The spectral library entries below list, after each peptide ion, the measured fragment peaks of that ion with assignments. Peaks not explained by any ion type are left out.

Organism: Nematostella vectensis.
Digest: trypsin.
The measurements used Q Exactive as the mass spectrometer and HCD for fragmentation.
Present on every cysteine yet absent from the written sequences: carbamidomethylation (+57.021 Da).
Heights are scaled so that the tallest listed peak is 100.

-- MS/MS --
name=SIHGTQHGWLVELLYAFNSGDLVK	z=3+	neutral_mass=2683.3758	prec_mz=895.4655
201.123 [9] b2;
246.181 [4] y2;
338.181 [9] b3;
342.203 [6] int(LVE);
409.697 [8] b8^2;
502.739 [22] b9^2;
531.311 [8] y5;
559.280 [49] b10^2;
608.814 [32] b11^2;
618.346 [9] y6;
673.335 [100] b12^2;
720.867 [4] b13-H2O^2;
729.877 [67] b13^2;
732.386 [20] y7;
786.419 [19] b14^2;
818.394 [8] b8;
867.950 [4] b15^2;
879.455 [29] y8;
950.493 [37] y9;
1004.456 [4] b9;
1113.556 [53] y10;
1117.554 [10] b10;
1216.624 [7] b11;
1226.648 [16] y11;
1339.728 [9] y12;
1345.656 [8] b12;
1468.771 [9] y13;
1571.827 [4] b14
Confidence: secure

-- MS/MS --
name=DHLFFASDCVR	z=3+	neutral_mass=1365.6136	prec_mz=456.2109
110.071 [13] H immonium;
120.081 [100] F immonium;
133.043 [5] C(cam) immonium;
158.093 [4] y1-NH3;
175.072 [5] int(SD-CO);
175.119 [25] y1;
203.066 [6] int(SD);
253.093 [38] b2;
274.187 [10] y2;
348.165 [4] b3-H2O;
366.177 [51] b3;
417.189 [4] y3-NH3;
434.218 [41] y3;
485.250 [7] a4;
513.246 [38] b4;
549.245 [29] y4;
618.264 [5] y5-H2O;
632.322 [6] a5;
636.277 [54] y5;
660.313 [19] b5;
689.304 [9] y6-H2O;
707.313 [12] y6;
731.353 [5] b6
Confidence: secure

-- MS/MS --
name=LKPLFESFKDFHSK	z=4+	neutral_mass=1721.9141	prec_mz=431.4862
120.081 [31] F immonium;
129.102 [100] y1-H2O;
130.086 [6] y1-NH3;
147.113 [8] y1;
234.145 [8] y2;
242.186 [4] b2;
371.201 [4] y3;
494.585 [9] y12^3;
498.251 [6] y8^2;
518.272 [4] y4;
553.767 [4] y9-H2O^2;
562.771 [4] y9^2;
633.298 [9] y5;
636.303 [11] y10^2;
692.846 [7] y11^2
Confidence: secure

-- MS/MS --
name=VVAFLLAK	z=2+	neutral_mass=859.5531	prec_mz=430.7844
72.081 [81] V immonium;
84.081 [6] K-NH3 immonium;
86.097 [100] L/I immonium;
120.081 [9] F immonium;
129.102 [8] y1-H2O;
147.113 [9] y1;
171.149 [49] a2;
199.144 [16] b2;
199.181 [14] int(LL-CO);
218.150 [6] y2;
219.113 [5] int(AF);
227.176 [5] int(LL);
331.234 [5] y3;
332.197 [12] int(AFL);
662.423 [19] y6
Confidence: secure

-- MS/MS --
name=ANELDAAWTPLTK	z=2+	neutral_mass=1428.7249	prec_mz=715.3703
102.055 [6] E immonium;
129.102 [8] y1-H2O;
130.086 [5] y1-NH3;
147.112 [7] y1;
159.092 [6] W immonium;
169.061 [28] b2-NH3;
186.087 [66] b2;
211.144 [5] int(PL);
215.138 [6] int(LT);
230.150 [5] y2-H2O;
244.093 [16] int(NE);
248.160 [18] y2;
298.103 [26] b3-NH3;
312.192 [9] int(TPL);
315.130 [69] b3;
357.177 [7] int(NEL);
411.188 [15] b4-NH3;
428.214 [5] b4;
440.287 [7] y4-H2O;
458.297 [100] y4;
526.217 [5] b5-NH3;
541.334 [6] y5-H2O;
559.345 [30] y5;
614.278 [5] b6;
727.409 [5] y6-H2O;
745.425 [28] y6;
816.461 [24] y7;
887.497 [21] y8;
1002.524 [42] y9;
1115.617 [17] y10
Confidence: secure

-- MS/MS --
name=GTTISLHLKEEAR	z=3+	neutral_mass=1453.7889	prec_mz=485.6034
110.072 [46] H immonium;
131.081 [33] a2;
159.077 [23] b2;
175.119 [27] y1;
187.144 [49] int(TI-CO);
215.138 [13] int(TI);
242.113 [25] b3-H2O;
246.156 [37] y2;
251.151 [13] int(LH);
338.183 [18] int(SLH);
441.743 [57] y7^2;
479.600 [14] precursor-H2O^3;
498.287 [13] y8^2;
504.241 [23] y4;
541.801 [100] y9^2;
598.344 [47] y10^2;
632.337 [42] y5;
648.866 [58] y11^2;
745.420 [33] y6;
882.480 [17] y7
Confidence: secure